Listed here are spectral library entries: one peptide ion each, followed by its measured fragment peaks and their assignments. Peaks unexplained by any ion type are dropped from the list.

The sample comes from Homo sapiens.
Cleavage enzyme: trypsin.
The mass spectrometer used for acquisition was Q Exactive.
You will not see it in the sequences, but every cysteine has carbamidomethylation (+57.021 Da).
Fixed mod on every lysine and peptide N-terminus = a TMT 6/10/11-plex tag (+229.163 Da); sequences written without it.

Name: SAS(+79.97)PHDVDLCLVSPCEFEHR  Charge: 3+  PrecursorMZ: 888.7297
BEGIN PEAKS
403.702: 100.0 (b6-H3PO4 2+)
457.260: 98.9 (b3-H3PO4)
510.750: 92.6 (b8-H3PO4 2+)
230.170: 90.3 (intact tag)
110.071: 76.6 (H immonium)
559.739: 56.2 (b8 2+)
175.119: 50.9 (y1)
312.177: 39.4 (y2)
235.118: 31.9 (internal-PH)
1061.442: 30.0 (y8)
452.691: 29.7 (b6 2+)
974.412: 29.5 (y7)
346.188: 29.3 (b5-H3PO4 2+)
350.145: 21.3 (internal-PHD)
133.043: 19.5 (C(cam) immonium)
1161.512: 18.0 (y9 M+1)
453.235: 17.1 (b7-H3PO4 2+)
554.312: 17.1 (b4-H3PO4)
1160.514: 16.4 (y9)
253.093: 16.2 (internal-HD)
317.202: 15.7 (b1)
388.238: 15.0 (b2)
564.239: 13.6 (internal-PHDVD)
END PEAKS
Conf.: 0.99

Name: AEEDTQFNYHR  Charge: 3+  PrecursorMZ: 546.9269
BEGIN PEAKS
674.318: 100.0 (b4)
175.119: 61.7 (y1)
230.170: 57.7 (intact tag)
120.081: 50.5 (F immonium)
430.249: 50.5 (b2)
110.071: 39.9 (H immonium)
559.291: 38.2 (b3)
736.351: 28.6 (y5)
589.283: 27.0 (y4)
301.207: 25.0 (b1)
402.254: 18.1 (a2)
531.296: 17.8 (a3)
136.076: 17.4 (Y immonium)
475.241: 16.5 (y3)
312.177: 14.6 (y2)
757.354: 12.8 (b5-H2O)
158.092: 11.8 (y1-NH3)
572.257: 10.9 (y4-NH3)
847.383: 10.7 (y6-NH3)
273.212: 10.4 (a1)
775.366: 10.3 (b5)
301.129: 9.8 (internal-YH)
903.422: 6.5 (b6)
656.306: 6.4 (b4-H2O)
END PEAKS
Conf.: 0.99